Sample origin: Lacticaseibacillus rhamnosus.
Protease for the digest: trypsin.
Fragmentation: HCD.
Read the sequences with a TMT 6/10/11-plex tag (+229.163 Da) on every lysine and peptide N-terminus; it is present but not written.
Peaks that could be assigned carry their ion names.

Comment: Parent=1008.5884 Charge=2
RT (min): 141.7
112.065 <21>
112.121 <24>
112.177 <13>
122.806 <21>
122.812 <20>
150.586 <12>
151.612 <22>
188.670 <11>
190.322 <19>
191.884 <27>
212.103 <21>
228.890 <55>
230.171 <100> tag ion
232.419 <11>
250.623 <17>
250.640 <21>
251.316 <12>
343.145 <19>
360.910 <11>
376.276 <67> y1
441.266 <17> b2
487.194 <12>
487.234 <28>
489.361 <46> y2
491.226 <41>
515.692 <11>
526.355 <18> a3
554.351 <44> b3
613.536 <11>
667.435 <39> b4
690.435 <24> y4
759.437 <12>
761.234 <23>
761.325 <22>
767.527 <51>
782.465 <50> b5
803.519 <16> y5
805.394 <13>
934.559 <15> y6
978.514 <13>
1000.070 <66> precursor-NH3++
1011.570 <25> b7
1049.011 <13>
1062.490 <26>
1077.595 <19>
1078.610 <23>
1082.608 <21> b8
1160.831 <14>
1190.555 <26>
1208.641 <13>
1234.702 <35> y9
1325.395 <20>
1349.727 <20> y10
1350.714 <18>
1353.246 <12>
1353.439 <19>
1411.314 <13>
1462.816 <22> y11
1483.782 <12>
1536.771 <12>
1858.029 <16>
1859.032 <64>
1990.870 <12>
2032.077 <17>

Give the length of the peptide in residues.
It contains 14 residues.

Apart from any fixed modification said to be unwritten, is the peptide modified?
Negative.

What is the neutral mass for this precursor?
Multiplying (m/z − 1.00728) by 2 gives a neutral mass of 2015.162 Da.

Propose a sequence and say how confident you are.
PNLIDTQAMLSNLK [99%]

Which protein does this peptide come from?
D-2-hydroxyisocaproate dehydrogenase (ldhD1, D6QT80), residues 235 to 248 (not unique: other genes encoding it, 4).

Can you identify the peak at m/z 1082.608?
The signal at m/z 1082.608 corresponds to b8, namely the first 8 residues (PNLIDTQA), charge 1+.

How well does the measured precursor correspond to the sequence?
The expected m/z is 1008.5818, making the error +6.5 ppm.

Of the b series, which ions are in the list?
b2, b3, b4, b5, b7 and b8.